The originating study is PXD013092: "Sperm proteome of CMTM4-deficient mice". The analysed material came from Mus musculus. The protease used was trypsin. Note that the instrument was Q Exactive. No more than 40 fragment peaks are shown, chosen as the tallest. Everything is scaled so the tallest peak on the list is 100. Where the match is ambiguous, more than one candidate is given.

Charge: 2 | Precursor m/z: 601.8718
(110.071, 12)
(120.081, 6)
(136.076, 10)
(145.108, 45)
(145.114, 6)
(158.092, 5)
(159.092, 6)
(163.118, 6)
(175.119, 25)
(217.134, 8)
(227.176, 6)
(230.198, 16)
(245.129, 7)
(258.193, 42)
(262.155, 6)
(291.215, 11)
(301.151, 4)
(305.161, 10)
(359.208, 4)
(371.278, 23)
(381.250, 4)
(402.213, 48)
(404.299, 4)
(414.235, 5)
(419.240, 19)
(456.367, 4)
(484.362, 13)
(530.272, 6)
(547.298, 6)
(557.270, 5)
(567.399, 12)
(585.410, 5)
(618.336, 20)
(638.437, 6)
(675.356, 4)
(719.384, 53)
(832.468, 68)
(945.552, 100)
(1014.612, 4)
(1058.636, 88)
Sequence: [iTRAQ4plex]-IILTAQPFR, probability 99%
Chemical formula: C54[13C]3H95N14[15N]O13; Monoisotopic mass: 1201.7305 Da; Precursor mass error: -1.2 ppm; Matched intensity: 77%; Bond coverage: 7 of 8; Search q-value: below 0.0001; Protein: Neutral alpha-glucosidase AB (Ganab, Q8BHN3); Precursor neutral mass: 1201.729 Da; Order not shown by the fragments: P7-F8
Peaks accounted for: 945.552: y8; 832.468: y7; 719.384: y6; 402.213: y3-NH3; 145.108: tag ion; 258.193: b1; 175.119: y1; 371.278: b2; 618.336: y5; 419.240: y3; 230.198: a1; 484.362: b3; 567.399: b4-H2O; 305.161: y2-NH3; 217.134: internal PF-CO; 245.129: internal PF; 120.081: immonium F; 530.272: y4-NH3; 638.437: b5-H2O; 547.298: y4; 227.176: internal IL; 585.410: b4; 414.235: internal LTAQ; 158.092: y1-NH3; 456.367: a3; 301.151: internal TAQ